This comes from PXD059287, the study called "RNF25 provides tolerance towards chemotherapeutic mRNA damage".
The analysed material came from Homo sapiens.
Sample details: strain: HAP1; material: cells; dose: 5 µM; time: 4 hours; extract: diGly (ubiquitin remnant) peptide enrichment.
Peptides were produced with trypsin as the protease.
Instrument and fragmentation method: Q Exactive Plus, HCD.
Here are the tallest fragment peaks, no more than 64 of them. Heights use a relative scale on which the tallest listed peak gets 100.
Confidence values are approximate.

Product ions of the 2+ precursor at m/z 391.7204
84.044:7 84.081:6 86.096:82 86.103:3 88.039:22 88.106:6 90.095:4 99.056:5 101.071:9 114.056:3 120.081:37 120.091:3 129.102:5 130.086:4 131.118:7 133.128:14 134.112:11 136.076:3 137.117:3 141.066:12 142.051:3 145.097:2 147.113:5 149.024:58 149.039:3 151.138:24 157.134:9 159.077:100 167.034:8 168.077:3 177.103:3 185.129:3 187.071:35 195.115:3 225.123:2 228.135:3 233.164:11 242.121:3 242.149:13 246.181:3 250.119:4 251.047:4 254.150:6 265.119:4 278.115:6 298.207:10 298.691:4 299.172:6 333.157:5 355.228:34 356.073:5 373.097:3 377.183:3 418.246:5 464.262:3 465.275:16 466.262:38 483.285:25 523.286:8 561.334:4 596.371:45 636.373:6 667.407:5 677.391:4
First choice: DALQGFK[Label:2H(4)] (99%)
Precursor error: -1.2 ppm
Matched intensity: 70%
Peak labels: 84.044 (imm Q-NH3), 86.096 (imm L/I), 88.039 (a1), 101.071 (imm Q), 120.081 (imm F), 133.128 (y1-H2O), 134.112 (y1-NH3), 151.138 (y1), 157.134 (internal AL-CO), 159.077 (a2), 185.129 (internal AL), 187.071 (b2), 242.149 (y4^2+), 298.207 (y2), 298.691 (y5^2+), 299.172 (internal LQG), 333.157 (internal QGF), 355.228 (y3), 465.275 (y4-H2O), 466.262 (y4-NH3), 483.285 (y4), 596.371 (y5), 667.407 (y6)